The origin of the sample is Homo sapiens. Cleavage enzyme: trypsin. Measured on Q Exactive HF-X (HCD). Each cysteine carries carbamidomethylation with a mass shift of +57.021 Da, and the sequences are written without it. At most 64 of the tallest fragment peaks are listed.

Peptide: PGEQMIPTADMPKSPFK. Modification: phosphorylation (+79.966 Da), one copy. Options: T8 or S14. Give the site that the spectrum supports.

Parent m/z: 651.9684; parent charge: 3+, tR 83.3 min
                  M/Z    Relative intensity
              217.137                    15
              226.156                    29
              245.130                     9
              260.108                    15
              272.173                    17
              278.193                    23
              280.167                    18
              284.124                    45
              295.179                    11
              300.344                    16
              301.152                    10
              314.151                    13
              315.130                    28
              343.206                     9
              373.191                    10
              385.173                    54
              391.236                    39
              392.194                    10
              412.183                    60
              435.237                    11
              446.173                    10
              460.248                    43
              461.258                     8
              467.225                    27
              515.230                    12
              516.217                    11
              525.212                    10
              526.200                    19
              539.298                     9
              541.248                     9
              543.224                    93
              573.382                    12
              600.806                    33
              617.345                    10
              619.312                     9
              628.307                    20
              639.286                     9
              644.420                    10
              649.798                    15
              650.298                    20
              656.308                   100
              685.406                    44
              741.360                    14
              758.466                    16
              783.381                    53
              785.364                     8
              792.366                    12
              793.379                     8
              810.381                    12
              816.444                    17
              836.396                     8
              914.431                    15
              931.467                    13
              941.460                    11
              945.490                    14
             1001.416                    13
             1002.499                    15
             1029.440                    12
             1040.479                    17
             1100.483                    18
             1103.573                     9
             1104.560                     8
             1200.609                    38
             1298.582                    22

The modification resides on S14; written in full, PGEQMIPTADMPKS[+79.9663]PFK. Putting the modification on S14 matches y6 at 783.381, b10 at 1040.479 and y9 at 1100.483; putting it on T8 does not.

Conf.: confident, 99%
Fragment matches: 226.156 = int. PK, 245.130 = int. PF, 260.108 = int. QM, 284.124 = b3, 315.130 = int. GEQ, 343.206 = y6-98^2+, 373.191 = int. QMI, 385.173 = int. PTAD, 391.236 = y3, 392.194 = y6^2+, 412.183 = b4, 446.173 = int. GEQM, 460.248 = y4-98, 515.230 = y8^2+, 516.217 = int. PTADM, 525.212 = b5-18, 526.200 = b5-17, 543.224 = b5, 600.806 = y11-98^2+, 619.312 = precursor-98^3+, 639.286 = b6-17, 649.798 = y11^2+, 650.298 = y11^2+ 13C, 656.308 = b6, 685.406 = y6-98, 783.381 = y6, 816.444 = y7-98, 836.396 = b8-18, 914.431 = y7, 931.467 = y8-98, 1002.499 = y9-98, 1029.440 = y8, 1040.479 = b10, 1100.483 = y9, 1103.573 = y10-98, 1200.609 = y11-98, 1298.582 = y11